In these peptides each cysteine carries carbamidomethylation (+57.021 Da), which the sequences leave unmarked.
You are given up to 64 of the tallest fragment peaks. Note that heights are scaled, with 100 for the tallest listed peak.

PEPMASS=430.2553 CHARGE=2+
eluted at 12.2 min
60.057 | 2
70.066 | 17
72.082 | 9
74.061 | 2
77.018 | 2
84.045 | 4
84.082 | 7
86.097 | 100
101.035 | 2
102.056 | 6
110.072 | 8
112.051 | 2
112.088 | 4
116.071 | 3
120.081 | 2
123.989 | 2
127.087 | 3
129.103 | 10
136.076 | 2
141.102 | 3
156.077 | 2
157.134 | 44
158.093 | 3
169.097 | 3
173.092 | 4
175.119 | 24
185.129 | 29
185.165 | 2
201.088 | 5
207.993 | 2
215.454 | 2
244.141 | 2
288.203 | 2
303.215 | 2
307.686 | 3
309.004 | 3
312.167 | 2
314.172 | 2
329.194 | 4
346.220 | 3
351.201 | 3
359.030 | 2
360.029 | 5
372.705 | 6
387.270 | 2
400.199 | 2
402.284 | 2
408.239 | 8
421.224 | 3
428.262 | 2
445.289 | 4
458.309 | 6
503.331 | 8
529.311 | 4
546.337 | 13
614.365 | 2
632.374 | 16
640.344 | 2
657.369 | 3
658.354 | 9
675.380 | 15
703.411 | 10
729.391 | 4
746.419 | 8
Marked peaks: 72.08 = imm V, 74.06 = imm T, 84.05 = imm E-H2O, 86.10 = imm L/I, 102.06 = imm E, 112.09 = imm R-NH3, 157.13 = a2, 158.09 = y1-NH3, 173.09 = AE-CO internal, 175.12 = y1, 185.13 = b2, 201.09 = AE internal, 314.17 = b3, 329.19 = y2-NH3, 346.22 = y2, 428.26 = y3-NH3, 445.29 = y3, 529.31 = y4-NH3, 546.34 = y4, 657.37 = y5-H2O, 658.35 = y5-NH3, 675.38 = y5, 729.39 = y6-NH3, 746.42 = y6
Peptide: LAETVK(carb)R
Certainty: probable, 90%
Close rivals: n/a
Modifications: carbamylation on K6
Molecular formula: C36H66N12O12
Theoretical neutral mass: 858.4923 Da
Explained intensity: 65%
Backbone bonds with an ion: 6 of 6
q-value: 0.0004
Neutral mass: 858.496 Da

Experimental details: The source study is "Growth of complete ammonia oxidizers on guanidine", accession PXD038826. Sampled organism(s): Candidatus Nitrospira inopinata. Proteomics of the comammox bacterium Nitrospira inopinata grown on guanidine or ammonium as sole substrate. The design compares protein expression between the two substrate treatments, with replicate cultures. The proteins underwent trypsin digestion. Fragment spectra were generated by HCD and measured on Q Exactive HF.